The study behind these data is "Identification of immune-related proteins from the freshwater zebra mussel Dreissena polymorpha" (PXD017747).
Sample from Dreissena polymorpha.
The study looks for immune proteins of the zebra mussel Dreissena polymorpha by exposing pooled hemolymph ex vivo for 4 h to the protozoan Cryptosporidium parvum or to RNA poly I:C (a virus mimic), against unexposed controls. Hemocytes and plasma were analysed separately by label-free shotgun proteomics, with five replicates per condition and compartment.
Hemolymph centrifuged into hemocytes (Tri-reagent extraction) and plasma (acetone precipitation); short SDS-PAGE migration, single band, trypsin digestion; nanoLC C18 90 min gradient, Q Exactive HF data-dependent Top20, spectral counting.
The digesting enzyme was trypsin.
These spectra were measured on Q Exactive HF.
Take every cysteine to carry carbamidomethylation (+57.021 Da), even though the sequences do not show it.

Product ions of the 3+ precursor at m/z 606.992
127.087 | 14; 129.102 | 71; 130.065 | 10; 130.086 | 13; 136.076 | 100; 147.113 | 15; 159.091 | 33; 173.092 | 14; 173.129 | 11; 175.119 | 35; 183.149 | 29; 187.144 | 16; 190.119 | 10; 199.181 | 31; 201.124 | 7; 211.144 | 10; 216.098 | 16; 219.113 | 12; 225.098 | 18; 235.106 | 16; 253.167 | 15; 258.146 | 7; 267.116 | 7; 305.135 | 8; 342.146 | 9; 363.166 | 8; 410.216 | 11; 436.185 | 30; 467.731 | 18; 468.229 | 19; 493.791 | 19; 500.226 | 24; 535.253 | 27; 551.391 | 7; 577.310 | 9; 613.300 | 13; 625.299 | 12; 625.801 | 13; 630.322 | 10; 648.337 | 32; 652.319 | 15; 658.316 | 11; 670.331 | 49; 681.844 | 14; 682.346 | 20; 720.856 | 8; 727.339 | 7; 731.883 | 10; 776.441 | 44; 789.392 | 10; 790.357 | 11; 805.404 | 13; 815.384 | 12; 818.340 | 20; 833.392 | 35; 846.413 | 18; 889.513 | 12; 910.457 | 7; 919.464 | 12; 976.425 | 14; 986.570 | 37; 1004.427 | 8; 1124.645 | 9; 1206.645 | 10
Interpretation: HSQFIGYPIKLVCEK (0.99)
Mods: only the fixed ones
Chemical formula: C84H131N21O22S
Matched intensity: 57%
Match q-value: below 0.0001
Protein's organism: Dreissena polymorpha
Precursor neutral mass: 1817.954 Da
Labelled peaks:
147.113 → y1
436.185 → y3
535.253 → y4
648.337 → y5
776.441 → y6
889.513 → y7
986.570 → y8
493.791 → y8++
1206.645 → y10
225.098 → b2
500.226 → b4
613.300 → b5
670.331 → b6
833.392 → b7
129.102 → y1-H2O
130.086 → y1-NH3
258.146 → y2-H2O
630.322 → y5-H2O
652.319 → b6-H2O
815.384 → b7-H2O
577.310 → b10-H2O++
183.149 → internal PI-CO
211.144 → internal PI
216.098 → internal SQ
363.166 → internal SQF
551.391 → internal PIKLV
136.076 → imm Y